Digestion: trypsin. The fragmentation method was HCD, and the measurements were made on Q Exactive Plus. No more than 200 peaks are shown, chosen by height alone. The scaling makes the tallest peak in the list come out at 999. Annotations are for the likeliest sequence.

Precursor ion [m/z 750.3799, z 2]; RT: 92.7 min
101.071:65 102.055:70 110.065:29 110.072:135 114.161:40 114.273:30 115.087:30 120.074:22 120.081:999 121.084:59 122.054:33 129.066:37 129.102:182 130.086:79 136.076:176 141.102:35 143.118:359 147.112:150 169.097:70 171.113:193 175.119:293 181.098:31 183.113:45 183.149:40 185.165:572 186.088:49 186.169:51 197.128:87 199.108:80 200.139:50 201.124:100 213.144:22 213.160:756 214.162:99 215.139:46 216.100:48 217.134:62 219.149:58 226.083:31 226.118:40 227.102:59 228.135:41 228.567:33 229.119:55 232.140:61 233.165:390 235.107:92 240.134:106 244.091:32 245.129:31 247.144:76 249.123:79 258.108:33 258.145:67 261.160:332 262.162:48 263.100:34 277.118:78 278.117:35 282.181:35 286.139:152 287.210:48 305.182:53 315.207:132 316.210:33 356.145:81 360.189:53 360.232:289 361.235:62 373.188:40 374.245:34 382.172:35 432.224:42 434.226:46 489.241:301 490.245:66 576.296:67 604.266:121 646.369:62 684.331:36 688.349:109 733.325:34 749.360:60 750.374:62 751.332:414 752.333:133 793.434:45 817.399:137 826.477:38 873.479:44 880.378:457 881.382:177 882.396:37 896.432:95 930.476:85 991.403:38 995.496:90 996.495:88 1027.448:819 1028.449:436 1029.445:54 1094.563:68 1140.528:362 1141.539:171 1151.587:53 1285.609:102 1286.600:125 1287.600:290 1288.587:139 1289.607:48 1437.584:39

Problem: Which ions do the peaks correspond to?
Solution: 175.12 y1, 232.14 y2, 489.24 y4, 604.27 y5, 880.38 y7, 1027.45 y8, 1140.53 y9, 1287.60 y10, 213.16 b2, 360.23 b3, 733.33 y6-H2O, 185.17 a2, 186.09 int. QG, 233.17 int. LF-CO, 235.11 int. FD-CO, 249.12 int. FE-CO, 258.11 int. EQ, 261.16 int. LF, 263.10 int. FD, 277.12 int. FE, 374.25 int. LFL, 101.07 imm(Q), 102.06 imm(E), 120.08 imm(F), 121.08 imm(F) isotope, 186.17 a2 isotope, 214.16 b2 isotope, 262.16 int. LF isotope, 361.24 b3 isotope, 490.25 y4 isotope, 881.38 y7 isotope, 1028.45 y8 isotope, 1029.45 y8 2nd isotope, 1141.54 y9 isotope

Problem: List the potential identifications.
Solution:
1) VLFLFEFDEQGR, probability 99%

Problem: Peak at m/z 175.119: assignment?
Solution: What appears at m/z 175.119 is y1, namely the last residue (R), charge 1+.

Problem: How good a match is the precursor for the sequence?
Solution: By calculation the m/z is 750.3801, which means an error of -0.3 ppm.